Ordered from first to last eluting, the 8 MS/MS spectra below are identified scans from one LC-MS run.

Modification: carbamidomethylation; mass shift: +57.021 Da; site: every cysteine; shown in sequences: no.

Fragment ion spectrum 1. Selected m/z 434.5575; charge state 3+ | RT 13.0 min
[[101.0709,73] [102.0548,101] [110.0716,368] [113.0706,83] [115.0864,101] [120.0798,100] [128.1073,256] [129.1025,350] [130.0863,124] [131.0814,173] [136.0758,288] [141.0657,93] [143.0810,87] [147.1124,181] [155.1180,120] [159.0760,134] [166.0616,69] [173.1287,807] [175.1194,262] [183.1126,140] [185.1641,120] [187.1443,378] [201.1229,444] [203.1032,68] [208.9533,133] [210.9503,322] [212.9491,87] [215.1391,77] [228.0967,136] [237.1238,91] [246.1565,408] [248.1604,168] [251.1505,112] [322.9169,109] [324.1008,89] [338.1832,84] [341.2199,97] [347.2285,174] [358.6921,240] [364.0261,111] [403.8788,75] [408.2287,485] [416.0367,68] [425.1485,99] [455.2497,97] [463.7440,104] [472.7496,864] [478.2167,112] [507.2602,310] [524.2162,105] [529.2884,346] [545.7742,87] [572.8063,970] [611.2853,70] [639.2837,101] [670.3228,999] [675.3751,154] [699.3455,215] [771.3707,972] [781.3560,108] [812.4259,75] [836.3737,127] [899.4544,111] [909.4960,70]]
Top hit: AAYSPHSQITAR
Match probability: 0.90
Share of listed intensity explained: 14%
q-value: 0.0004
Species: Vibrio cholerae
Fragment matches:
[[101.0709,73][immonium Q] [102.0548,101][none] [110.0716,368][immonium H] [113.0706,83][none] [115.0864,101][a_2+] [120.0798,100][none] [128.1073,256][none] [129.1025,350][none] [130.0863,124][none] [131.0814,173][none] [136.0758,288][immonium Y] [141.0657,93][none] [143.0810,87][b_2+] [147.1124,181][none] [155.1180,120][none] [159.0760,134][none] [166.0616,69][none] [173.1287,807][none] [175.1194,262][y_1+] [183.1126,140][none] [185.1641,120][none] [187.1443,378][none] [201.1229,444][none] [203.1032,68][none] [208.9533,133][none] [210.9503,322][none] [212.9491,87][none] [215.1391,77][none] [228.0967,136][none] [237.1238,91][none] [246.1565,408][y_2+] [248.1604,168][none] [251.1505,112][none] [322.9169,109][none] [324.1008,89][none] [338.1832,84][none] [341.2199,97][none] [347.2285,174][none] [358.6921,240][none] [364.0261,111][none] [403.8788,75][none] [408.2287,485][none] [416.0367,68][none] [425.1485,99][none] [455.2497,97][y_8++] [463.7440,104][none] [472.7496,864][none] [478.2167,112][none] [507.2602,310][none] [524.2162,105][none] [529.2884,346][none] [545.7742,87][none] [572.8063,970][none] [611.2853,70][none] [639.2837,101][none] [670.3228,999][none] [675.3751,154][y_6+] [699.3455,215][none] [771.3707,972][none] [781.3560,108][none] [812.4259,75][y_7+] [836.3737,127][none] [899.4544,111][none] [909.4960,70][y_8+]]

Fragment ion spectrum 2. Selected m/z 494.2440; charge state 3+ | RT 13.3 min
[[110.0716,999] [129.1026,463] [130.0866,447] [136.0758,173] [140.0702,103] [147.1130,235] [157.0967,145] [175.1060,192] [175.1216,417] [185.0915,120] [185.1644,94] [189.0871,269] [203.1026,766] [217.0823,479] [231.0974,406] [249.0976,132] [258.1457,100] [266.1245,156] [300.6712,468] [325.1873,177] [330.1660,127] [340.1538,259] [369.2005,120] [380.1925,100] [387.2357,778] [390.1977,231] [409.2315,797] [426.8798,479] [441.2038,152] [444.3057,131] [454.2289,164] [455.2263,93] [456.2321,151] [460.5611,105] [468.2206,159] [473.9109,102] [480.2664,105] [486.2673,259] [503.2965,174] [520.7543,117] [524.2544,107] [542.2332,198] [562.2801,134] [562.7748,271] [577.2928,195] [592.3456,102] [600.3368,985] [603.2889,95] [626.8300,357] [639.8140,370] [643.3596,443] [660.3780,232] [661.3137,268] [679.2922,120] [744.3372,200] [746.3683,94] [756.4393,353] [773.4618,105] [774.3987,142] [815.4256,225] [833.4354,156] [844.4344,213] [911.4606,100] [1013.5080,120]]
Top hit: TTHQFEHPLNEK
Match probability: 0.99
Share of listed intensity explained: 47%
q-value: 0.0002
Species: Vibrio cholerae
Fragment matches:
[[110.0716,999][immonium H] [129.1026,463][y_1-H2O+] [130.0866,447][y_1-NH3+] [136.0758,173][none] [140.0702,103][none] [147.1130,235][y_1+] [157.0967,145][none] [175.1060,192][a_2+] [175.1216,417][none] [185.0915,120][b_2-H2O+] [185.1644,94][none] [189.0871,269][none] [203.1026,766][b_2+] [217.0823,479][none] [231.0974,406][none] [249.0976,132][none] [258.1457,100][y_2-H2O+] [266.1245,156][none] [300.6712,468][y_5++] [325.1873,177][internal PLN] [330.1660,127][none] [340.1538,259][none] [369.2005,120][y_6++] [380.1925,100][none] [387.2357,778][none] [390.1977,231][y_3+] [409.2315,797][none] [426.8798,479][y_10+++] [441.2038,152][b_7++] [444.3057,131][none] [454.2289,164][internal PLNE] [455.2263,93][none] [456.2321,151][none] [460.5611,105][y_11+++] [468.2206,159][b_4+] [473.9109,102][none] [480.2664,105][none] [486.2673,259][none] [503.2965,174][none] [520.7543,117][none] [524.2544,107][none] [542.2332,198][internal HQFE] [562.2801,134][y_9-H2O++] [562.7748,271][y_9-NH3++] [577.2928,195][none] [592.3456,102][none] [600.3368,985][y_5+] [603.2889,95][b_10++] [626.8300,357][none] [639.8140,370][y_10++] [643.3596,443][none] [660.3780,232][none] [661.3137,268][none] [679.2922,120][none] [744.3372,200][b_6+] [746.3683,94][none] [756.4393,353][none] [773.4618,105][none] [774.3987,142][none] [815.4256,225][none] [833.4354,156][none] [844.4344,213][none] [911.4606,100][none] [1013.5080,120][y_8+]]

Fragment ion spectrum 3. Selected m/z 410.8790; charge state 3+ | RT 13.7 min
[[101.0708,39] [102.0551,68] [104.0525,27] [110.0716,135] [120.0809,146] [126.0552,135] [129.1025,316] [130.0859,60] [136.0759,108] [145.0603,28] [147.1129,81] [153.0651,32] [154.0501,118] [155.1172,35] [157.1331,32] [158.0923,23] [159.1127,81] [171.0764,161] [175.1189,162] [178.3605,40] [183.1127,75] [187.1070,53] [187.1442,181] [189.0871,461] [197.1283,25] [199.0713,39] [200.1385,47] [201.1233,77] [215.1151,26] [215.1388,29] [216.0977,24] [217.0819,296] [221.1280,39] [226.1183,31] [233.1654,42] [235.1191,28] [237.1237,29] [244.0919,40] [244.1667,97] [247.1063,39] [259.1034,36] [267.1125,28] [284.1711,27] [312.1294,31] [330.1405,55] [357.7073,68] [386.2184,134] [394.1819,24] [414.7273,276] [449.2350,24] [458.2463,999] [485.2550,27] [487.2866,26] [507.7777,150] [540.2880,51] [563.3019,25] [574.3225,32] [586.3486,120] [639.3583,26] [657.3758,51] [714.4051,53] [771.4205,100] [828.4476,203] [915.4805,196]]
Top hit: SEVSGGGAKPWR
Match probability: 0.99
Share of listed intensity explained: 58%
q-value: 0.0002
Species: Vibrio cholerae
Fragment matches:
[[101.0708,39][none] [102.0551,68][immonium E] [104.0525,27][none] [110.0716,135][none] [120.0809,146][none] [126.0552,135][none] [129.1025,316][none] [130.0859,60][none] [136.0759,108][none] [145.0603,28][internal SG] [147.1129,81][none] [153.0651,32][none] [154.0501,118][none] [155.1172,35][none] [157.1331,32][none] [158.0923,23][y_1-NH3+] [159.1127,81][internal VS-CO] [171.0764,161][none] [175.1189,162][y_1+] [178.3605,40][none] [183.1127,75][none] [187.1070,53][internal VS] [187.1442,181][none] [189.0871,461][a_2+] [197.1283,25][none] [199.0713,39][b_2-H2O+] [200.1385,47][internal AK] [201.1233,77][none] [215.1151,26][none] [215.1388,29][none] [216.0977,24][none] [217.0819,296][b_2+] [221.1280,39][none] [226.1183,31][none] [233.1654,42][none] [235.1191,28][none] [237.1237,29][none] [244.0919,40][none] [244.1667,97][none] [247.1063,39][none] [259.1034,36][internal SGGG] [267.1125,28][none] [284.1711,27][none] [312.1294,31][none] [330.1405,55][none] [357.7073,68][y_6++] [386.2184,134][y_7++] [394.1819,24][none] [414.7273,276][y_8++] [449.2350,24][y_9-H2O++] [458.2463,999][y_3+] [485.2550,27][none] [487.2866,26][none] [507.7777,150][y_10++] [540.2880,51][none] [563.3019,25][none] [574.3225,32][none] [586.3486,120][y_4+] [639.3583,26][none] [657.3758,51][none] [714.4051,53][y_6+] [771.4205,100][y_7+] [828.4476,203][y_8+] [915.4805,196][y_9+]]

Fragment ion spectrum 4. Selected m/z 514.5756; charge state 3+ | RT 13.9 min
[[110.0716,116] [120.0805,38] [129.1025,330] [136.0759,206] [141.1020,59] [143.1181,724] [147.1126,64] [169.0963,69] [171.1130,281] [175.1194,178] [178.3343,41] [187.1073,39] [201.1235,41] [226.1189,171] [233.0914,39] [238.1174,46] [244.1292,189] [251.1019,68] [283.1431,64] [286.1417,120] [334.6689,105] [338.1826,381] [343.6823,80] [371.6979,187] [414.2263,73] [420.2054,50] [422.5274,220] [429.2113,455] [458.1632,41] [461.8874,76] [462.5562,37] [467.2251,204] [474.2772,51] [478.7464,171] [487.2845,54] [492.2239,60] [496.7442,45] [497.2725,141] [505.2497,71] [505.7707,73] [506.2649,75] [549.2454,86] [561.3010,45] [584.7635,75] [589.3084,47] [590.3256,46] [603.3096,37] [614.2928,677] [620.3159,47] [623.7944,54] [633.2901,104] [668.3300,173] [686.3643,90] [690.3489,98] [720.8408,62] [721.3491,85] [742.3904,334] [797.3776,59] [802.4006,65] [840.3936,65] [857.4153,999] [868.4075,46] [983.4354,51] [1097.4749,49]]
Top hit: ASHYFYSPDKNGR
Match probability: 0.90
Share of listed intensity explained: 10%
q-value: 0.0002
Species: Vibrio cholerae
Fragment matches:
[[110.0716,116][immonium H] [120.0805,38][immonium F] [129.1025,330][none] [136.0759,206][immonium Y] [141.1020,59][none] [143.1181,724][none] [147.1126,64][none] [169.0963,69][none] [171.1130,281][none] [175.1194,178][y_1+] [178.3343,41][none] [187.1073,39][none] [201.1235,41][none] [226.1189,171][none] [233.0914,39][none] [238.1174,46][none] [244.1292,189][none] [251.1019,68][none] [283.1431,64][none] [286.1417,120][none] [334.6689,105][none] [338.1826,381][none] [343.6823,80][y_6++] [371.6979,187][none] [414.2263,73][none] [420.2054,50][none] [422.5274,220][none] [429.2113,455][none] [458.1632,41][none] [461.8874,76][y_11+++] [462.5562,37][none] [467.2251,204][none] [474.2772,51][y_4+] [478.7464,171][none] [487.2845,54][none] [492.2239,60][none] [496.7442,45][none] [497.2725,141][none] [505.2497,71][none] [505.7707,73][none] [506.2649,75][none] [549.2454,86][none] [561.3010,45][none] [584.7635,75][none] [589.3084,47][y_5+] [590.3256,46][none] [603.3096,37][none] [614.2928,677][none] [620.3159,47][none] [623.7944,54][y_10++] [633.2901,104][none] [668.3300,173][none] [686.3643,90][y_6+] [690.3489,98][none] [720.8408,62][none] [721.3491,85][none] [742.3904,334][none] [797.3776,59][none] [802.4006,65][none] [840.3936,65][none] [857.4153,999][none] [868.4075,46][none] [983.4354,51][none] [1097.4749,49][none]]
Looks chimeric with: AVDKFEYR (2+), giving 171.1130 b_2+, 286.1417 b_3+, 338.1826 y_2+, 467.2251 y_3+, 561.3010 b_5+, 614.2928 y_4+, 690.3489 b_6+, 742.3904 y_5+, 857.4153 y_6+

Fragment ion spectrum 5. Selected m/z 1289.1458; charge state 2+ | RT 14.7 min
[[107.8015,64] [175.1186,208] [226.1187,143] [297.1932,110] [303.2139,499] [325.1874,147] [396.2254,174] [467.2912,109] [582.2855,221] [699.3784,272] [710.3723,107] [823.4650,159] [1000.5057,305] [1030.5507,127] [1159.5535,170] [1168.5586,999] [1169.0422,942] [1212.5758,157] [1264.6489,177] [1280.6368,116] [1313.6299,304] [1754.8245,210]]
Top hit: LKPGAVAGEPTQDTPDATEPSPDKR
Match probability: 0.90
Share of listed intensity explained: 73%
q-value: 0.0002
Species: Vibrio cholerae
Fragment matches:
[[107.8015,64][none] [175.1186,208][y_1+] [226.1187,143][internal PGA] [297.1932,110][none] [303.2139,499][y_2+] [325.1874,147][internal PGAV] [396.2254,174][internal PGAVA] [467.2912,109][b_5+] [582.2855,221][none] [699.3784,272][y_6+] [710.3723,107][none] [823.4650,159][b_9+] [1000.5057,305][y_9+] [1030.5507,127][none] [1159.5535,170][y_23-H2O++] [1168.5586,999][y_23++] [1169.0422,942][none] [1212.5758,157][y_11+] [1264.6489,177][b_13+] [1280.6368,116][precursor-NH3++] [1313.6299,304][y_12+] [1754.8245,210][y_16+]]

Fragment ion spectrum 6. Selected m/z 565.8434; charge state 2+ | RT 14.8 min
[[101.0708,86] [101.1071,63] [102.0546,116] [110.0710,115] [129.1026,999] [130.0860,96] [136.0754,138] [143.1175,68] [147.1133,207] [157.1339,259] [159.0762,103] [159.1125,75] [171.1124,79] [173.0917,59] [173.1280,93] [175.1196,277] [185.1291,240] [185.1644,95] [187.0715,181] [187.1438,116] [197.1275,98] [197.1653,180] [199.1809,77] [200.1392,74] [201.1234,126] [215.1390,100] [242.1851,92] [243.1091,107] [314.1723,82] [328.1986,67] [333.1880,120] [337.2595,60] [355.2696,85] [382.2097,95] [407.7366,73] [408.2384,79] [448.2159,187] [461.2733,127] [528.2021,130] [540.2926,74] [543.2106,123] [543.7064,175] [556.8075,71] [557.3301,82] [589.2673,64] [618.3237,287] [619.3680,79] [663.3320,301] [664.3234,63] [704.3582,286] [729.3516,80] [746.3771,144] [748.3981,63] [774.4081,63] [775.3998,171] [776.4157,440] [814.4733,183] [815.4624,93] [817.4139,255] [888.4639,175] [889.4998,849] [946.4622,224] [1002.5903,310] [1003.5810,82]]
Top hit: KILEVSKADK
Match probability: 0.99
Share of listed intensity explained: 35%
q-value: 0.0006
Species: Vibrio cholerae
Fragment matches:
[[101.0708,86][none] [101.1071,63][a_1+] [102.0546,116][immonium E] [110.0710,115][none] [129.1026,999][y_1-H2O+] [130.0860,96][y_1-NH3+] [136.0754,138][none] [143.1175,68][none] [147.1133,207][y_1+] [157.1339,259][none] [159.0762,103][none] [159.1125,75][none] [171.1124,79][none] [173.0917,59][none] [173.1280,93][none] [175.1196,277][none] [185.1291,240][none] [185.1644,95][none] [187.0715,181][none] [187.1438,116][none] [197.1275,98][none] [197.1653,180][none] [199.1809,77][none] [200.1392,74][none] [201.1234,126][none] [215.1390,100][none] [242.1851,92][b_2+] [243.1091,107][none] [314.1723,82][none] [328.1986,67][none] [333.1880,120][none] [337.2595,60][b_3-H2O+] [355.2696,85][b_3+] [382.2097,95][none] [407.7366,73][none] [408.2384,79][none] [448.2159,187][none] [461.2733,127][y_4+] [528.2021,130][none] [540.2926,74][none] [543.2106,123][none] [543.7064,175][none] [556.8075,71][none] [557.3301,82][precursor-NH3++] [589.2673,64][none] [618.3237,287][none] [619.3680,79][none] [663.3320,301][none] [664.3234,63][none] [704.3582,286][none] [729.3516,80][none] [746.3771,144][none] [748.3981,63][none] [774.4081,63][none] [775.3998,171][none] [776.4157,440][y_7+] [814.4733,183][none] [815.4624,93][none] [817.4139,255][none] [888.4639,175][none] [889.4998,849][y_8+] [946.4622,224][none] [1002.5903,310][y_9+] [1003.5810,82][none]]
Looks chimeric with: ALEAQGIDASR (2+), giving 175.1196 y_1+, 185.1291 b_2+, 314.1723 b_3+, 333.1880 y_3+, 448.2159 y_4+, 618.3237 y_6+, 746.3771 y_7+, 817.4139 y_8+, 946.4622 y_9+

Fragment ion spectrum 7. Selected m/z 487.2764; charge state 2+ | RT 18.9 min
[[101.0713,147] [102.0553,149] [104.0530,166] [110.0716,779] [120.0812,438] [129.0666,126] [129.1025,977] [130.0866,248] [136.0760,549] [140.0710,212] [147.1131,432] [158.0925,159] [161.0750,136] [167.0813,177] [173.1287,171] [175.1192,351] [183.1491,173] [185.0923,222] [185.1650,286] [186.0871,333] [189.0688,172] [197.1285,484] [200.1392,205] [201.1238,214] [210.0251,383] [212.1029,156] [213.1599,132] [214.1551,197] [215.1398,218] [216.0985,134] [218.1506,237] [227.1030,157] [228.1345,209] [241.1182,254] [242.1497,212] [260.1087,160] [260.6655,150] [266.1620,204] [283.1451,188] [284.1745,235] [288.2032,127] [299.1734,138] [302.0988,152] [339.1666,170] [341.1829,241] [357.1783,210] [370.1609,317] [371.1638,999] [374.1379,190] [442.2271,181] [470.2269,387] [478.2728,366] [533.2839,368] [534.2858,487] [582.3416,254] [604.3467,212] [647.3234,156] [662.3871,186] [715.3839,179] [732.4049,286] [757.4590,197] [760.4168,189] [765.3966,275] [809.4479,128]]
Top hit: QIQSWLAK
Match probability: 0.98
Share of listed intensity explained: 23%
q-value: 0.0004
Species: Vibrio cholerae
Fragment matches:
[[101.0713,147][a_1+] [102.0553,149][none] [104.0530,166][none] [110.0716,779][none] [120.0812,438][none] [129.0666,126][none] [129.1025,977][y_1-H2O+] [130.0866,248][y_1-NH3+] [136.0760,549][none] [140.0710,212][none] [147.1131,432][y_1+] [158.0925,159][none] [161.0750,136][none] [167.0813,177][none] [173.1287,171][none] [175.1192,351][none] [183.1491,173][none] [185.0923,222][none] [185.1650,286][none] [186.0871,333][none] [189.0688,172][none] [197.1285,484][none] [200.1392,205][y_2-H2O+] [201.1238,214][y_2-NH3+] [210.0251,383][none] [212.1029,156][none] [213.1599,132][none] [214.1551,197][a_2+] [215.1398,218][none] [216.0985,134][none] [218.1506,237][y_2+] [227.1030,157][none] [228.1345,209][none] [241.1182,254][none] [242.1497,212][b_2+] [260.1087,160][none] [260.6655,150][none] [266.1620,204][none] [283.1451,188][none] [284.1745,235][none] [288.2032,127][none] [299.1734,138][none] [302.0988,152][none] [339.1666,170][none] [341.1829,241][none] [357.1783,210][none] [370.1609,317][none] [371.1638,999][none] [374.1379,190][none] [442.2271,181][none] [470.2269,387][none] [478.2728,366][precursor-H2O++] [533.2839,368][none] [534.2858,487][none] [582.3416,254][none] [604.3467,212][y_5+] [647.3234,156][none] [662.3871,186][none] [715.3839,179][y_6-NH3+] [732.4049,286][y_6+] [757.4590,197][none] [760.4168,189][none] [765.3966,275][none] [809.4479,128][none]]

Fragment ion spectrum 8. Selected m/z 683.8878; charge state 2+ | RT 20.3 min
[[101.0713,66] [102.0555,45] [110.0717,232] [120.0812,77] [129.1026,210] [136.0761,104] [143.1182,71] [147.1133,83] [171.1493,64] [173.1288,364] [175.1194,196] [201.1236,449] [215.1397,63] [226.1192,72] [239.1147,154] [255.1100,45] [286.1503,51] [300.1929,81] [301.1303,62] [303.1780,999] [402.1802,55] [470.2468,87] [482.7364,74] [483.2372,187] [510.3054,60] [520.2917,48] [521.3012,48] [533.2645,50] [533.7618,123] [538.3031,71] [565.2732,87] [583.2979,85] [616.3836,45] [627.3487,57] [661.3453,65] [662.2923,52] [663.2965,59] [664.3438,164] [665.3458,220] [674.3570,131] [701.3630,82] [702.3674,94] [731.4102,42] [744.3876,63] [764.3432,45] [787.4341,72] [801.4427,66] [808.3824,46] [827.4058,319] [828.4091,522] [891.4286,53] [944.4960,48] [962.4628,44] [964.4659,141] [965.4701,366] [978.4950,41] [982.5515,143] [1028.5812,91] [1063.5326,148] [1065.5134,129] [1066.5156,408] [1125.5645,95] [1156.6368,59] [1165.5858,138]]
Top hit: LPQGAILSVSPER
Match probability: 0.90
Share of listed intensity explained: 7%
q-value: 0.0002
Species: Vibrio cholerae
Fragment matches:
[[101.0713,66][immonium Q] [102.0555,45][immonium E] [110.0717,232][none] [120.0812,77][none] [129.1026,210][none] [136.0761,104][none] [143.1182,71][none] [147.1133,83][none] [171.1493,64][none] [173.1288,364][none] [175.1194,196][y_1+] [201.1236,449][none] [215.1397,63][none] [226.1192,72][none] [239.1147,154][none] [255.1100,45][none] [286.1503,51][y_2-H2O+] [300.1929,81][none] [301.1303,62][none] [303.1780,999][none] [402.1802,55][none] [470.2468,87][none] [482.7364,74][none] [483.2372,187][none] [510.3054,60][none] [520.2917,48][none] [521.3012,48][none] [533.2645,50][none] [533.7618,123][none] [538.3031,71][none] [565.2732,87][none] [583.2979,85][none] [616.3836,45][none] [627.3487,57][y_12++] [661.3453,65][none] [662.2923,52][none] [663.2965,59][none] [664.3438,164][none] [665.3458,220][none] [674.3570,131][none] [701.3630,82][none] [702.3674,94][none] [731.4102,42][none] [744.3876,63][none] [764.3432,45][none] [787.4341,72][y_7+] [801.4427,66][none] [808.3824,46][none] [827.4058,319][none] [828.4091,522][none] [891.4286,53][none] [944.4960,48][none] [962.4628,44][none] [964.4659,141][none] [965.4701,366][none] [978.4950,41][none] [982.5515,143][none] [1028.5812,91][y_10+] [1063.5326,148][none] [1065.5134,129][none] [1066.5156,408][none] [1125.5645,95][none] [1156.6368,59][y_11+] [1165.5858,138][none]]

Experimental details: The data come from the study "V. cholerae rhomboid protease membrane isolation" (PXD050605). Biological source: Vibrio cholerae O1 biovar El Tor str. N16961. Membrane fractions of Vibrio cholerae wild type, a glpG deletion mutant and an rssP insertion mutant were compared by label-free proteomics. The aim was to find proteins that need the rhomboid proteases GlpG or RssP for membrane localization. Experimental condition: strain: N16961; material: membrane fraction; fraction: gel band 10. The digestion used trypsin. Instrument | Orbitrap Fusion Lumos.